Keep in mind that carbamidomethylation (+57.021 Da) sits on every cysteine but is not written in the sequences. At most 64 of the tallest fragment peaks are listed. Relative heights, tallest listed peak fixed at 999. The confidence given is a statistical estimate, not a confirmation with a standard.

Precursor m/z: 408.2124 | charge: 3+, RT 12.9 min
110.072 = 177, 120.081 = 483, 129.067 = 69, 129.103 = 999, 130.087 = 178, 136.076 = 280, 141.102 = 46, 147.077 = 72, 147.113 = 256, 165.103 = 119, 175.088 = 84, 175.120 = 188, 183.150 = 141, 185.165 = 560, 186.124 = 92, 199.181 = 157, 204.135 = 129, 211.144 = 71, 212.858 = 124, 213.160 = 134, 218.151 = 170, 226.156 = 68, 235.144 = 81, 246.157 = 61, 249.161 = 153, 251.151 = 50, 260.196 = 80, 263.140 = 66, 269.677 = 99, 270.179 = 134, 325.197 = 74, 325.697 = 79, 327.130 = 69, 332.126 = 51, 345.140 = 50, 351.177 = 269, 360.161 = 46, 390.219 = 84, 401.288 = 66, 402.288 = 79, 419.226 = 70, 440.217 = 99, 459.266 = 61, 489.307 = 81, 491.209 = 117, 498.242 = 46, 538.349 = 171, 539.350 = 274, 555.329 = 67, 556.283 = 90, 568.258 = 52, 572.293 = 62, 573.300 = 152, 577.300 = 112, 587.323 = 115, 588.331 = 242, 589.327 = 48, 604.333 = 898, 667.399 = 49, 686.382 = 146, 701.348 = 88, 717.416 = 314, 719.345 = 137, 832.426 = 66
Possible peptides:
1. GAVYIYHGSQK - 0.99
PTMs: none
Formula: C56H83N15O16
Error: +0.9 ppm
Share of listed intensity explained: 28%
Backbone bonds with an ion: 7 of 10
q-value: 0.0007
Taxon: Danio rerio
Fragment matches: {"110.072": "Imm-H", "129.067": "b2", "129.103": "y1-H2O", "130.087": "y1-NH3", "136.076": "Imm-Y", "147.113": "y1", "351.177": "y6-H2O++", "419.226": "y4", "498.242": "y8++", "556.283": "y5", "701.348": "y6-H2O", "719.345": "y6", "832.426": "y7"}

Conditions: Sample species: Danio rerio. Sample details: material: gastrointestinal tract. Digest: trypsin. The spectra come from Q Exactive HF, and fragmentation was by HCD.